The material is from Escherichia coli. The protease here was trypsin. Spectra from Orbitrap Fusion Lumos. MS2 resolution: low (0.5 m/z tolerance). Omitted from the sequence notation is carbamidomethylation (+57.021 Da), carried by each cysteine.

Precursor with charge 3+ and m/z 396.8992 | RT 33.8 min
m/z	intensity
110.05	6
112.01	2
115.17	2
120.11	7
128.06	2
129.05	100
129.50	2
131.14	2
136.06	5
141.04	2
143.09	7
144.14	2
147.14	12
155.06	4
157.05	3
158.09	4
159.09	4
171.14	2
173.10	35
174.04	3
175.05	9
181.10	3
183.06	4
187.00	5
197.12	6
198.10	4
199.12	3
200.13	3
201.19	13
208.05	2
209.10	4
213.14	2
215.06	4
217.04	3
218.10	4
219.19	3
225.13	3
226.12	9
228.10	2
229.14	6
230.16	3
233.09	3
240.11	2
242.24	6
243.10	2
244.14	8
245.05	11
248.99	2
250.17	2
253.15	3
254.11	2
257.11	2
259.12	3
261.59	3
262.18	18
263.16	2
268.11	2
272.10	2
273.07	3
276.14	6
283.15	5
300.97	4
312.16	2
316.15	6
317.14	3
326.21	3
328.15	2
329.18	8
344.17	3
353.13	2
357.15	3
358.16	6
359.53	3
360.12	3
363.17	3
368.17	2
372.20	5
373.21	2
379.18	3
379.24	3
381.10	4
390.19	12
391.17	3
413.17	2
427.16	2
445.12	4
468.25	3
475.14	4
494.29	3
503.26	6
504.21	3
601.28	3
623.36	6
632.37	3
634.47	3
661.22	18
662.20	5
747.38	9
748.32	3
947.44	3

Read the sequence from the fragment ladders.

The precursor m/z of 396.8992 at charge 3+ translates to a neutral mass of 1187.676 Da.

We read the y series from the C-terminus, starting from water plus a proton (19.018):
y1 147.14: +128.12 = K/Q
y2 262.18: +115.04 = D
y3 390.19: +128.01 = K/Q
y4 503.26: +113.07 = L/I
y5 632.37: +129.11 = E
y6 747.38: +115.01 = D
y8 947.44: +200.06 = a mass that would fit A + E, or L/I + S, or T + V
Step from the final y ion to the whole peptide (MH+): 241.24 = a mass that would fit K/Q + L/I

Stepping through the b ions from the N-terminus, beginning from a proton (1.007):
b2 242.24: +241.23 = a mass that would fit K/Q + L/I
b3 329.18: +86.94 = S

Given the precursor mass, the b ion at 329.18 and the y ion at 747.38 break bonds that are 113.13 apart: L/I

Together the steps give [241.23 Da]SLDEL(K/Q)D(K/Q), with each open stretch written as its mass. L is written for L/I.

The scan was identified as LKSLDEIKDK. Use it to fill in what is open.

The gap of 241.23 is LK, calculated 241.179.
Its calculated mass is 1187.676 Da, and the precursor gives 1187.676.

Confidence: near certain, 99%
Fragment assignments: 129.05 (y1-H2O), 147.14 (y1), 242.24 (b2), 245.05 (y2-NH3), 262.18 (y2), 329.18 (b3), 372.20 (y3-H2O), 390.19 (y3), 391.17 (y3 M+1), 503.26 (y4), 504.21 (y4 M+1), 632.37 (y5), 747.38 (y6), 748.32 (y6 M+1), 947.44 (y8)